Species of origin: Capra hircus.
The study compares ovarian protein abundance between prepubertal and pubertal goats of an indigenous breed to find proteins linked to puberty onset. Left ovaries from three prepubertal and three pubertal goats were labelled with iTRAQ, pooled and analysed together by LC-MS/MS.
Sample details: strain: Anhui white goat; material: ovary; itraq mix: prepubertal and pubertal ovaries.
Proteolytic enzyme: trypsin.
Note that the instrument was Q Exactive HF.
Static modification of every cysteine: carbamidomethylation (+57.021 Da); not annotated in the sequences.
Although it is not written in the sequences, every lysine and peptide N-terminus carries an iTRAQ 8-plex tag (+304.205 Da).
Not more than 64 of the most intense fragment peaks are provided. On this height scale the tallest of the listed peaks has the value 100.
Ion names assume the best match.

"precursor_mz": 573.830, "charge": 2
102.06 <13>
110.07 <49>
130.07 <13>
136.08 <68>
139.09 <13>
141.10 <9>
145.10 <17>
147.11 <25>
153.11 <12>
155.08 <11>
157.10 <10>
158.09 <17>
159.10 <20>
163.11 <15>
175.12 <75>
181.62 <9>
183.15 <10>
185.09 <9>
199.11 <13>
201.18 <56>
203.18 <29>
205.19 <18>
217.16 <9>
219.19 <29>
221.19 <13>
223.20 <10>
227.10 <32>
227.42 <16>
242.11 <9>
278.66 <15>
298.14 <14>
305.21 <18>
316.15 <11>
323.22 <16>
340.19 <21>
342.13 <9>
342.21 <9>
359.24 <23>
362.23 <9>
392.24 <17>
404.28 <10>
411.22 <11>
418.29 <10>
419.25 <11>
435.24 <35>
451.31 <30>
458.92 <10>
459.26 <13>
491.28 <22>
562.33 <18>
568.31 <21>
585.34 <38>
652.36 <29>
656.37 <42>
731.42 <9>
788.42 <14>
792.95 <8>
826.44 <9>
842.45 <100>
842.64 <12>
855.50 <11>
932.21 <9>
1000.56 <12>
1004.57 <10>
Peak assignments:
175.12  y1 +R
359.24  y3 +LA
585.34  y5 +PE
656.37  y6 +A
491.28  b1 +W
562.33  b2 +A
788.42  b4 +PE
158.09  y1-NH3
342.21  y3-NH3
568.31  y5-NH3
340.19  int. PEL
411.22  int. APEL
102.06  imm E
Best hit: WAPELAR
Conf.: moderate
Other possibilities: -
Neutral mass: 1145.645 Da